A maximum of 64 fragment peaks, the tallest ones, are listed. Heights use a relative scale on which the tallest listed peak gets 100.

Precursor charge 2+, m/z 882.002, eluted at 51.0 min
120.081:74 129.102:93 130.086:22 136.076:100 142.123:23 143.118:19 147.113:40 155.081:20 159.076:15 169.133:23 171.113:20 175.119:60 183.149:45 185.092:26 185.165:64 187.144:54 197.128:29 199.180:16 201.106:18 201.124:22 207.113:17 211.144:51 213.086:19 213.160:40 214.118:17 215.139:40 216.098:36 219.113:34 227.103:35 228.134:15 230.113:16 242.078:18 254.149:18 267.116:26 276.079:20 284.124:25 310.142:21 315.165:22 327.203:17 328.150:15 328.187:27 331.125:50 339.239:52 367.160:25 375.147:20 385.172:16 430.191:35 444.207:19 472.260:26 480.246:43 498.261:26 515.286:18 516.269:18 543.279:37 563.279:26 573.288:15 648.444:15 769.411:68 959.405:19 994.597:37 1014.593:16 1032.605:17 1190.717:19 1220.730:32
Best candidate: VLDSGAPIKIPVGPETLG
How sure: 90%
Modifications: none | Bond coverage: 6 of 17 | Organism: Mus musculus | Specificity: one end was not made by the enzyme
Annotated peaks: 769.411 y8 | 185.165 a2 | 213.160 b2 | 543.279 b6 | 994.597 b10 | 1220.730 y12 | 328.187 b3 | 498.261 y5-H2O | 171.113 y2-H2O | 1190.717 b12 | 516.269 y5 | 515.286 a6 | 573.288 y6

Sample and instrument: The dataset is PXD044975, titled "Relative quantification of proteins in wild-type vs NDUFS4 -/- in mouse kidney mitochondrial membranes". The sample is from Mus musculus. Recorded for this sample: material: kidney mitochondrial membranes; genotype: wild type; health: healthy; time: age 4-5 weeks. Proteins were proteolysed with trypsin. These are HCD spectra acquired on Q Exactive HF.